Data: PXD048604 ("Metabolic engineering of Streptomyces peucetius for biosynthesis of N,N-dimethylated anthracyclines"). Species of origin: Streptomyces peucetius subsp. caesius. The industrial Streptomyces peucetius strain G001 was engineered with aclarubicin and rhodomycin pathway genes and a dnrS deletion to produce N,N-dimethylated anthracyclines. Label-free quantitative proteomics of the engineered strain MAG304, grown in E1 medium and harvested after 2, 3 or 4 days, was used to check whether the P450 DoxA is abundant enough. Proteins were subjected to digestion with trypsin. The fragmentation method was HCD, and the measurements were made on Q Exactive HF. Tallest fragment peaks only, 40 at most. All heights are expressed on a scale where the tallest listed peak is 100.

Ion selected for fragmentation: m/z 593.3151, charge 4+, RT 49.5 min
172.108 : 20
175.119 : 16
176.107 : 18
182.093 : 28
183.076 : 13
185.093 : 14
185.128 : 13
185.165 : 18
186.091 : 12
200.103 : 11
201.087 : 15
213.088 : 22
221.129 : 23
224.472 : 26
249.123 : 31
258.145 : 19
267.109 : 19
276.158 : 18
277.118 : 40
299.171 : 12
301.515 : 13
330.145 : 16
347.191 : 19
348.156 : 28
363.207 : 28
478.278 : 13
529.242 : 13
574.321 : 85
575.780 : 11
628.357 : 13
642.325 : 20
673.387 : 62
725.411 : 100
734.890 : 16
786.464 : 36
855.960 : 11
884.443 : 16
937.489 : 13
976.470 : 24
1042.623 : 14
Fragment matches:
y2 +EK: 276.158
y3 +A: 347.191
y6 +GGL: 574.321
y7 +V: 673.387
y8 +L: 786.464
y15++: 734.890
y17++ +LE: 855.960
b2 +QA: 200.103
y2-H2O: 258.145
b2-H2O: 182.093
b2-NH3: 183.076
b3-NH3: 330.145
b5-H2O: 529.242
b6-H2O: 642.325
b8-H2O: 884.443
b10-H2O++: 575.780
a2: 172.108
int(AL): 185.128
int(EA): 201.087
int(FE-CO): 249.123
int(EH): 267.109
int(FE): 277.118
int(GGLA): 299.171
int(AFE): 348.156
Peptide call: QAFEALLEHESGGSKLVGGLAEK
Confidence: very likely
Chemical formula: C104H168N28O35
Calculated mass: 2369.2227 Da
Error: +3.6 ppm
Explained intensity: 61%